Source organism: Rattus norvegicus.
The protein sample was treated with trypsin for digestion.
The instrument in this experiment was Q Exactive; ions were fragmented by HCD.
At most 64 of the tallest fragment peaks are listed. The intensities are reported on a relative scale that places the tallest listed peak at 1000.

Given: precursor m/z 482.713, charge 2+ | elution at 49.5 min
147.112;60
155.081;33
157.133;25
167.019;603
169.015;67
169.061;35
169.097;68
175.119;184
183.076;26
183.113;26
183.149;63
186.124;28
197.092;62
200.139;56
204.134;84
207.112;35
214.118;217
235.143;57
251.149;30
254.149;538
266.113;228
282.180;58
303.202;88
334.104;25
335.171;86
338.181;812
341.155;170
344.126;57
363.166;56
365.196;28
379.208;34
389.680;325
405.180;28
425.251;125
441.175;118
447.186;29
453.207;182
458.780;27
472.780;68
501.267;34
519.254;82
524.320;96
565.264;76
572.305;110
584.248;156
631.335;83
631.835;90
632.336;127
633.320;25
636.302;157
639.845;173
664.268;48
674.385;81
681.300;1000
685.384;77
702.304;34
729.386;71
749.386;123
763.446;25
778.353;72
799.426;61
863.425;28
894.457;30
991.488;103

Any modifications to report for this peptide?
No.

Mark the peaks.
175.119 -> y1 +R, 338.181 -> y2 +Y, 453.207 -> y3 +D, 584.248 -> y4 +M, 681.300 -> y5 +P, 341.155 -> y5++, 778.353 -> y6 +P, 389.680 -> y6++, 664.268 -> y5-NH3, 169.061 -> b2-H2O, 266.113 -> b3-H2O, 363.166 -> b4-H2O, 155.081 -> int. GP, 344.126 -> int. PMD

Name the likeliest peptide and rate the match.
EGPPMDYR (prob. 99%)

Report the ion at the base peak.
m/z 681.300, ion y5, the last 5 residues (PMDYR), charge 1+.